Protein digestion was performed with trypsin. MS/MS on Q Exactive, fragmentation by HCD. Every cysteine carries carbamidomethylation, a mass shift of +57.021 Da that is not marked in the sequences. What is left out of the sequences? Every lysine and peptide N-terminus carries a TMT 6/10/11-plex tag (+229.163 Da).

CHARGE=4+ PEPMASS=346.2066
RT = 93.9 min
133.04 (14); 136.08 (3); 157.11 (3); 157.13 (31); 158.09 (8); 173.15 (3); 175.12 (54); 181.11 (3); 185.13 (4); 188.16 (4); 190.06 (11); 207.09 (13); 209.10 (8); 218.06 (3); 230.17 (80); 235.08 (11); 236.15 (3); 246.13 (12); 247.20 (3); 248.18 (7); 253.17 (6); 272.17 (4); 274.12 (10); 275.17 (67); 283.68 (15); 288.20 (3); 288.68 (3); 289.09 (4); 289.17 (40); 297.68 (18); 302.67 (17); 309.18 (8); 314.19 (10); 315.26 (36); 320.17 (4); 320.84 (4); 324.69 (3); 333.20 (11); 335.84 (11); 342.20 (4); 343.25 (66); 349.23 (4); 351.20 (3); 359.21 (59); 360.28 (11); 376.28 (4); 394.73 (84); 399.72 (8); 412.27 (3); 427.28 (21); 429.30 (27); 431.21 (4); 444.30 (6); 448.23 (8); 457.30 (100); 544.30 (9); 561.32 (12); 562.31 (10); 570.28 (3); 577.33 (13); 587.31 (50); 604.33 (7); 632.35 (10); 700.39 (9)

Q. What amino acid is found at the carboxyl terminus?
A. Residue: arginine (R).

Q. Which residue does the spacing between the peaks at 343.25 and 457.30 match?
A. The gap amounts to 114.05; the matching residue is asparagine (N) at residue mass 114.04.

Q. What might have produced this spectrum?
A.
* LNHALCLRR, secure, 99%

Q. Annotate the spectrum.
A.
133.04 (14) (immonium C(cam)); 136.08 (3) (unknown); 157.11 (3) (y1-H2O); 157.13 (31) (int. AL-CO); 158.09 (8) (y1-NH3); 173.15 (3) (unknown); 175.12 (54) (y1); 181.11 (3) (int. HA-CO); 185.13 (4) (int. AL); 188.16 (4) (unknown); 190.06 (11) (unknown); 207.09 (13) (unknown); 209.10 (8) (int. HA); 218.06 (3) (unknown); 230.17 (80) (tag ion); 235.08 (11) (unknown); 236.15 (3) (unknown); 246.13 (12) (int. LC-CO); 247.20 (3) (unknown); 248.18 (7) (unknown); 253.17 (6) (unknown); 272.17 (4) (unknown); 274.12 (10) (int. LC); 275.17 (67) (unknown); 283.68 (15) (unknown); 288.20 (3) (unknown); 288.68 (3) (b3-H2O^2); 289.09 (4) (unknown); 289.17 (40) (b3-NH3^2); 297.68 (18) (b3^2); 302.67 (17) (y4^2); 309.18 (8) (y7^3); 314.19 (10) (y2-NH3); 315.26 (36) (a1); 320.17 (4) (unknown); 320.84 (4) (unknown); 324.69 (3) (b4-NH3^2); 333.20 (11) (b4^2); 335.84 (11) (unknown); 342.20 (4) (unknown); 343.25 (66) (b1); 349.23 (4) (unknown); 351.20 (3) (unknown); 359.21 (59) (y5^2); 360.28 (11) (unknown); 376.28 (4) (unknown); 394.73 (84) (y6^2); 399.72 (8) (unknown); 412.27 (3) (unknown); 427.28 (21) (y3-NH3); 429.30 (27) (a2); 431.21 (4) (unknown); 444.30 (6) (y3); 448.23 (8) (unknown); 457.30 (100) (b2); 544.30 (9) (unknown); 561.32 (12) (unknown); 562.31 (10) (unknown); 570.28 (3) (unknown); 577.33 (13) (b3-NH3); 587.31 (50) (y4-NH3); 604.33 (7) (y4); 632.35 (10) (unknown); 700.39 (9) (y5-NH3)

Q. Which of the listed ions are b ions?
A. b1, b2, b3 and b4.

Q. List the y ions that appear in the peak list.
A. y1, y3, y4, y5, y6 and y7.